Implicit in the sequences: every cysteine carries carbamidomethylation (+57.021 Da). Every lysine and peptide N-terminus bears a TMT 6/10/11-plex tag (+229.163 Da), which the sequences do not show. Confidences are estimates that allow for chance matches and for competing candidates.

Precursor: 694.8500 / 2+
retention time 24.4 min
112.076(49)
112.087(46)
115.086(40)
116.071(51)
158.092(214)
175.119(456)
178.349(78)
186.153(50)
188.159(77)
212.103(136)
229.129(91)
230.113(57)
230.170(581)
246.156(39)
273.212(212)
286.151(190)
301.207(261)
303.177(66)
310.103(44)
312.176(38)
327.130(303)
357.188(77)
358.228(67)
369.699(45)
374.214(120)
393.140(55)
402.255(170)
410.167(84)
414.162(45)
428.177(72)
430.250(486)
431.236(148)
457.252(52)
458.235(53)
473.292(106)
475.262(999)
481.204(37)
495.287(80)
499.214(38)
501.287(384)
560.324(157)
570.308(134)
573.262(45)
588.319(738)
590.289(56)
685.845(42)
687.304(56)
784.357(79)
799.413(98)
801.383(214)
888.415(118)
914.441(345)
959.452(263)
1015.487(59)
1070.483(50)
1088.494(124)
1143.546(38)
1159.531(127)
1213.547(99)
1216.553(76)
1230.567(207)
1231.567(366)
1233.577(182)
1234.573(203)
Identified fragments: [(475.262, "y5"), (588.319, "b4"), (230.170, "tag ion"), (430.250, "b2"), (175.119, "y1"), (501.287, "b3"), (914.441, "b7"), (327.130, "internal-PND"), (959.452, "y10"), (301.207, "b1"), (158.092, "y1-17"), (801.383, "y8"), (273.212, "a1"), (286.151, "y3-17"), (402.255, "a2"), (560.324, "a4"), (212.103, "internal-PN"), (570.308, "b4-18"), (1088.494, "y11"), (374.214, "y4"), (888.415, "y9"), (473.292, "a3"), (799.413, "b6"), (229.129, "y2-17"), (784.357, "y8-17"), (357.188, "y4-17"), (428.177, "internal-PNDT"), (303.177, "y3"), (1015.487, "b8"), (230.113, "internal-TAG"), (687.304, "y7-17"), (590.289, "y6"), (458.235, "y5-17"), (457.252, "y5-18"), (1070.483, "y11-18"), (112.087, "imm(R-17)"), (573.262, "y6-17"), (414.162, "internal-SPND"), (685.845, "precursor-18^2+"), (246.156, "y2"), (499.214, "internal-PNDTA"), (1143.546, "b10")]
Possible sequences:
1) AEASPNDTAGAR 99%
PTMs: only the fixed ones; Theoretical neutral mass: 1387.6895 Da; Precursor mass error: -2.9 ppm; Cleavages seen: 10 of 11; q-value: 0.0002; Source protein: Protein capicua homolog (CIC, Q96RK0); Species: Homo sapiens; Neutral mass: 1387.685 Da

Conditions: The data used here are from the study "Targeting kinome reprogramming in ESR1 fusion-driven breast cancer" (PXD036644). Species listed for the study: Homo sapiens and Mus musculus. The study profiles proteome, phosphoproteome and enriched kinome of estrogen receptor-positive breast cancer patient-derived xenograft tumors, including ESR1 fusion-driven models, to find kinase reprogramming that could be targeted. Tumors were compared in multiplexed TMT experiments with deep fractionation and by targeted kinobead assays. The sample: material: patient-derived xenograft tumor; clinical group: ER-positive breast cancer; fraction: 04. Protease used: trypsin. For these measurements the instrument was LTQ Orbitrap and fragmentation was done by HCD.